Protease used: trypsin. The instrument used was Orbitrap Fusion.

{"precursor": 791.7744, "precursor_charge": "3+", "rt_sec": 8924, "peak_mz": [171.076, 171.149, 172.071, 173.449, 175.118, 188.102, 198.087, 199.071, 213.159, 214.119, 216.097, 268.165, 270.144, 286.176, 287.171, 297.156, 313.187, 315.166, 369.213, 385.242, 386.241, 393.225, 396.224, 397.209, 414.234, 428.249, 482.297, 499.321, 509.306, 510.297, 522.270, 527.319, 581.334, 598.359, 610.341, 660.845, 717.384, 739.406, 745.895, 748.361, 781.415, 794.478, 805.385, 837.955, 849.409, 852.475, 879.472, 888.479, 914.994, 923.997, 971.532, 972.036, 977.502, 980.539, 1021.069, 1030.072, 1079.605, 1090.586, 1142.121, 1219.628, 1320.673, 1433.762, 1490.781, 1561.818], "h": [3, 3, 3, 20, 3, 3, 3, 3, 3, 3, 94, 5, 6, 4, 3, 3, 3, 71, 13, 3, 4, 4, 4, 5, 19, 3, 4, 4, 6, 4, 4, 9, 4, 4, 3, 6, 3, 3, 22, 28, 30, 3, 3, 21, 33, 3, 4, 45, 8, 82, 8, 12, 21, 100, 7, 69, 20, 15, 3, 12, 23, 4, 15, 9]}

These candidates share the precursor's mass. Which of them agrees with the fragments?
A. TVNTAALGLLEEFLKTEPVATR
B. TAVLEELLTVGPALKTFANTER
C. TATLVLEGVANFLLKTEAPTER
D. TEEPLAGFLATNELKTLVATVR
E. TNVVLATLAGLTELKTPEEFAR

E

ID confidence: confident, 99%
Peak assignments:
y1 +R 175.118
y3 +FA 393.225
y4 +E 522.270
y6 +PE 748.361
y7 +T 849.409
y8 +K 977.502
y9 +L 1090.586
y10 +E 1219.628
y11 +T 1320.673
y11++ 660.845
y12 +L 1433.762
y12++ 717.384
y13 +G 1490.781
y13++ 745.895
y14 +A 1561.818
y14++ 781.415
y15++ +L 837.955
y16++ +T 888.479
y17++ +A 923.997
y18++ +L 980.539
y19++ +V 1030.072
y20++ +V 1079.605
b2 +TN 216.097
b3 +V 315.166
b4 +V 414.234
b5 +L 527.319
b6 +A 598.359
y16-H2O++ 879.472
y17-H2O++ 914.994
y18-H2O++ 971.532
y19-H2O++ 1021.069
b2-H2O 198.087
b2-NH3 199.071
b3-H2O 297.156
b4-H2O 396.224
b4-NH3 397.209
b5-H2O 509.306
b6-NH3 581.334
b8-H2O 794.478
a2 188.102
a3 287.171
a4 386.241
a5 499.321
int(VL) 213.159
int(NV) 214.119
int(LAT-H2O) 268.165
int(LAT) 286.176
int(NVV) 313.187
int(VLAT) 385.242
y18-H2O++ isotope 972.036